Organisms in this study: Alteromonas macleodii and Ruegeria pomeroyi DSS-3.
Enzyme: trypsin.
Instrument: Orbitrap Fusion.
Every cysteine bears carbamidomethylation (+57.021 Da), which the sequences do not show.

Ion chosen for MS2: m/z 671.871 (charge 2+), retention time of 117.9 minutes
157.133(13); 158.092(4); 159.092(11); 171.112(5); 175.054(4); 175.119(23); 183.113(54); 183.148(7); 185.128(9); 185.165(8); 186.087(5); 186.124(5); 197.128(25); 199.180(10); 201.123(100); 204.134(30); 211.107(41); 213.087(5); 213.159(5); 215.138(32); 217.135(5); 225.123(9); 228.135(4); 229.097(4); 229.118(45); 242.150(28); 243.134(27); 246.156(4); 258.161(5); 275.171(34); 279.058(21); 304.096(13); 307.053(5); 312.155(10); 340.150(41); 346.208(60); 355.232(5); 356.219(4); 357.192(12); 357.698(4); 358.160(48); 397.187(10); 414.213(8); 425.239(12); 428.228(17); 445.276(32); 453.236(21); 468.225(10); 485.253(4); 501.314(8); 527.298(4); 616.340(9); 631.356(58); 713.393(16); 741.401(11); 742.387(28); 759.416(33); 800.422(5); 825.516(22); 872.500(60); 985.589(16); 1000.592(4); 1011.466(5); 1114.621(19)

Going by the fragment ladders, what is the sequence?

Since the precursor at m/z 671.871 has charge 2+, its neutral mass is 1341.727 Da.

Take water plus a proton (19.018) as the start and read the y series from the C-terminus:
y2 204.134: +185.116 = possibly G + K
y3 275.171: +71.037 = A
y4 346.208: +71.037 = A
y5 445.276: +99.068 = V
y6 631.356: +186.080 = W
y7 759.416: +128.060 = Q
y8 872.500: +113.084 = L/I
y9 985.589: +113.089 = L/I
y10 1114.621: +129.032 = E
From the last y ion up to MH+: 228.11 = possibly D + L/I, or E + V

Beginning at a proton (1.007), read the b ions from the N-terminus:
b2 229.118: +228.111 = possibly D + L/I, or E + V, or M + P
b3 358.160: +129.042 = E

Result: [228.111 Da]ELLQWVAA[185.116 Da], incomplete where a mass is shown. L stands for leucine or isoleucine, which have the same mass.

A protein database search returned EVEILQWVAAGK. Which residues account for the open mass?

228.111 Da is EV, whose residues add up to 228.111.
185.116 Da is GK, whose residues add up to 185.116.
The peptide's calculated mass is 1341.729 Da.

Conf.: 99%
Assigned peaks:
159.092 → imm(W)
186.124 → y2-H2O
201.123 → a2
204.134 → y2
211.107 → b2-H2O
215.138 → internal EI-CO
225.123 → internal EI-H2O
229.118 → b2
243.134 → internal EI
275.171 → y3
340.150 → b3-H2O
346.208 → y4
356.219 → internal EIL
357.192 → internal WVA
358.160 → b3
414.213 → internal QWV
428.228 → internal LQW
445.276 → y5
453.236 → b4-H2O
485.253 → internal QWVA
527.298 → internal LQWV
631.356 → y6
742.387 → y7-NH3
759.416 → y7
872.500 → y8
985.589 → y9
1114.621 → y10
Likely also present: IGAIHSIVFAGFSPDALAAR (3+, m/z 671.70): b2 171.112, y1 175.119, b3 242.150, y2 246.156, b4 355.232, y5 501.314, y6 616.340, y7 713.393, y8 800.422